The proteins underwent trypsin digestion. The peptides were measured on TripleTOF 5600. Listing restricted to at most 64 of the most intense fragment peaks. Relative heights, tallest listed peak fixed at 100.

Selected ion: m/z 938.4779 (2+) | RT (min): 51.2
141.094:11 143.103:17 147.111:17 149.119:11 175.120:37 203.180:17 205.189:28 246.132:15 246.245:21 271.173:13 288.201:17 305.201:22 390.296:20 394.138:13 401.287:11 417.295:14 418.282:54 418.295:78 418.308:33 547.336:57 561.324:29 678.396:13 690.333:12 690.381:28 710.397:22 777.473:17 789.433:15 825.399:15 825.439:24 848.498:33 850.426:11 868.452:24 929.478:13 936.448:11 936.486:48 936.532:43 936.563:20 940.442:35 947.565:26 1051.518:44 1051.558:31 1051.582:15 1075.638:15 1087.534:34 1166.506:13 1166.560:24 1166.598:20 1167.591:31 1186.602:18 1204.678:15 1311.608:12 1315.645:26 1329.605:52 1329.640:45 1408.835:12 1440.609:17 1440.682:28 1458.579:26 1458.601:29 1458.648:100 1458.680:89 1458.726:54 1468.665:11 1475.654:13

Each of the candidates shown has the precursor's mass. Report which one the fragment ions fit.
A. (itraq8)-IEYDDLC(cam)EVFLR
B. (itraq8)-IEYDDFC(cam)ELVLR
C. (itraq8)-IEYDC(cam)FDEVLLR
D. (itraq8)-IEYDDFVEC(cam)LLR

Option: D; peptide: (itraq8)-IEYDDFVEC(cam)LLR.

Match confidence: near certain, 99%
Peak annotations: 175.120 is y(1) | 271.173 is y(2)-NH3 | 288.201 is y(2) | 390.296 is a(1) | 401.287 is y(3) | 418.295 is b(1) | 547.336 is b(2) | 561.324 is y(4) | 710.397 is b(3) | 789.433 is y(6) | 825.439 is b(4) | 929.478 is precursor-H2O++ | 936.486 is y(7) | 940.442 is b(5) | 1051.518 is y(8) | 1087.534 is b(6) | 1166.560 is y(9) | 1186.602 is b(7) | 1311.608 is y(10)-H2O | 1315.645 is b(8) | 1329.605 is y(10) | 1458.648 is y(11) | 1475.654 is b(9)